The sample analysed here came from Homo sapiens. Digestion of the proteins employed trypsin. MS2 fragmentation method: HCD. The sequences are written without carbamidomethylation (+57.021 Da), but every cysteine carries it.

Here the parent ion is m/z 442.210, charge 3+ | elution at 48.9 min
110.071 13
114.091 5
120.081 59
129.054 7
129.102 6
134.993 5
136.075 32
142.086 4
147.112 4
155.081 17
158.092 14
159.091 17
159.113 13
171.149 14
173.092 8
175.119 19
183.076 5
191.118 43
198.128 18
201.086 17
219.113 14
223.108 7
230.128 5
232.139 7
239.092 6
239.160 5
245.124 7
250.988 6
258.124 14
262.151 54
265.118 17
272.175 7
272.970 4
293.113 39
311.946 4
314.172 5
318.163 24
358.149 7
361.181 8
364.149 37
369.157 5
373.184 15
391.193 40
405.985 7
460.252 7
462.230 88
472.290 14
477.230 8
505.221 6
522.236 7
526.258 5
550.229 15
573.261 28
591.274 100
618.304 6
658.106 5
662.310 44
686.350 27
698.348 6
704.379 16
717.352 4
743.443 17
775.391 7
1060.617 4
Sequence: YEAWLAEAESR
Est. probability: 99%
Mods: none
Molecular formula: C59H85N15O20
Calculated monoisotopic mass: 1323.6095 Da
Matched intensity: 59%
Backbone bonds with an ion: 9 of 10
From protein: Cdc42-interacting protein 4 (TRIP10, Q15642)
Residues: 464-474
Measured neutral mass: 1323.608 Da
Interpreted peaks:
110.071 13 ?
114.091 5 ?
120.081 59 ?
129.054 7 ?
129.102 6 ?
134.993 5 ?
136.075 32 imm(Y)
142.086 4 ?
147.112 4 ?
155.081 17 ?
158.092 14 y1-NH3
159.091 17 imm(W)
159.113 13 ?
171.149 14 ?
173.092 8 internal EA-CO
175.119 19 y1
183.076 5 internal EA-H2O
191.118 43 ?
198.128 18 ?
201.086 17 internal EA
219.113 14 ?
223.108 7 y4-NH3++
230.128 5 internal AW-CO
232.139 7 ?
239.092 6 ?
239.160 5 ?
245.124 7 y2-NH3
250.988 6 ?
258.124 14 internal AW
262.151 54 y2
265.118 17 a2
272.175 7 ?
272.970 4 ?
293.113 39 b2
311.946 4 ?
314.172 5 internal LAE
318.163 24 ?
358.149 7 ?
361.181 8 ?
364.149 37 b3
369.157 5 ?
373.184 15 y3-H2O
391.193 40 y3
405.985 7 ?
460.252 7 ?
462.230 88 y4
472.290 14 ?
477.230 8 ?
505.221 6 ?
522.236 7 a4
526.258 5 ?
550.229 15 b4
573.261 28 y5-H2O
591.274 100 y5
618.304 6 ?
658.106 5 ?
662.310 44 y6
686.350 27 ?
698.348 6 ?
704.379 16 ?
717.352 4 ?
743.443 17 ?
775.391 7 y7
1060.617 4 ?